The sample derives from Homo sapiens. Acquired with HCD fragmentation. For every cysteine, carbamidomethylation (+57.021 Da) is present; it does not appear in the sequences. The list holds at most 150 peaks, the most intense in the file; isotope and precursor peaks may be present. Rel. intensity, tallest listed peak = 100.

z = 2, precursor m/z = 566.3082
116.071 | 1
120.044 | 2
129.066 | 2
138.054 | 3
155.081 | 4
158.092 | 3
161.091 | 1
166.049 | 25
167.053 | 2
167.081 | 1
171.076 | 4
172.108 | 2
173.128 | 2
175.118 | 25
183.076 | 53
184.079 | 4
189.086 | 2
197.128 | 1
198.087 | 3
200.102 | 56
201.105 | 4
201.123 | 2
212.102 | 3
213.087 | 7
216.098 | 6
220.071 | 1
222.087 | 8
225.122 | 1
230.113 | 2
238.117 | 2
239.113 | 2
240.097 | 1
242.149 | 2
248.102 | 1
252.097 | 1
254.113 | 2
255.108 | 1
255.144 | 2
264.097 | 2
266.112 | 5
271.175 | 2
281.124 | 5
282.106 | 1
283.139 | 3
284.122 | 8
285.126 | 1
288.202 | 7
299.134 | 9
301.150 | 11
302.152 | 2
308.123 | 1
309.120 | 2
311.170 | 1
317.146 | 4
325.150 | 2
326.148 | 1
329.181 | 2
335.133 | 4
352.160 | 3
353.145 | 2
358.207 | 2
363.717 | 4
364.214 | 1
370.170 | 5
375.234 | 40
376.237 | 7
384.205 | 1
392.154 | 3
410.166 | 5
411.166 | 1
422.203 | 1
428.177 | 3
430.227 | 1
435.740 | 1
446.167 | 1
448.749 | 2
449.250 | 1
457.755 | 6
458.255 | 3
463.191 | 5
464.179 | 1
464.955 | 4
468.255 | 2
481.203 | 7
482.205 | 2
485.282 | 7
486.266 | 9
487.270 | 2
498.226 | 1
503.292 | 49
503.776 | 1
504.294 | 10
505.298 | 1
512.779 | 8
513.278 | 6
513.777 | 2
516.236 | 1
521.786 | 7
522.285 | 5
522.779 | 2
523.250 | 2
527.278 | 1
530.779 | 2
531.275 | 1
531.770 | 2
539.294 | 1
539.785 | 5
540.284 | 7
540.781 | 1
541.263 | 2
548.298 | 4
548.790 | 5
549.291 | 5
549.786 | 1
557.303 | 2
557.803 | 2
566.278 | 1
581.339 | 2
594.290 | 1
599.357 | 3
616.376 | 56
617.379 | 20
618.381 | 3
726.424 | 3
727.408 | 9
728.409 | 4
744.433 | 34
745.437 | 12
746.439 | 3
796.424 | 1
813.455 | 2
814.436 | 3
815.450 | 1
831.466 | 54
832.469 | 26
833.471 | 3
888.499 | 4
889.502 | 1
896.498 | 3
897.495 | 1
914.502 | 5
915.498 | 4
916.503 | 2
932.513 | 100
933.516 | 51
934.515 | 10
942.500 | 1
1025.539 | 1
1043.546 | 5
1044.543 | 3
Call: AQTSQIQSIR (99%)
Modifications: none
Formula: C46H82N16O17
Bond coverage: 8 of 9
Protein: Beta-crystallin A3 (CRYBA1, P05813)
Location: 202-211
Identified fragments: 158.092: y1-17; 161.091: int TS-28; 171.076: int TS-18; 172.108: a2; 173.128: int SI-28; 175.118: y1; 183.076: b2-17; 184.079: b2-17+i; 189.086: int TS; 198.087: int SQ-18; 200.102: b2; 201.105: b2+i; 201.123: int SI; 212.102: int QT-18; 216.098: int SQ; 230.113: int QT; 242.149: int QI; 271.175: y2-17; 283.139: b3-18; 284.122: b3-17; 285.126: b3-17+i; 288.202: y2; 299.134: int QTS-18; 301.150: b3; 302.152: b3+i; 311.170: int SQI-18; 317.146: int QTS; 329.181: int SQI; 358.207: y3-17; 363.717: y6-18^2; 370.170: b4-18; 375.234: y3; 376.237: y3+i; 430.227: int TSQI; 457.755: y8-18^2; 458.255: y8-18^2+i; 485.282: y4-18; 486.266: y4-17; 487.270: y4-17+i; 498.226: b5-18; 503.292: y4; 504.294: y4+i; 505.298: y4+2i; 516.236: b5; 521.786: y9-18^2; 522.285: y9-18^2+i; 557.303: prec-18^2; 557.803: prec-18^2+i; 616.376: y5; 617.379: y5+i; 618.381: y5+2i; 726.424: y6-18; 727.408: y6-17; 728.409: y6-17+i; 744.433: y6; 745.437: y6+i; 746.439: y6+2i; 813.455: y7-18; 814.436: y7-17; 831.466: y7; 832.469: y7+i; 833.471: y7+2i; 914.502: y8-18; 915.498: y8-18+i; 916.503: y8-18+2i; 932.513: y8; 933.516: y8+i; 934.515: y8+2i; 1043.546: y9-17; 1044.543: y9-17+i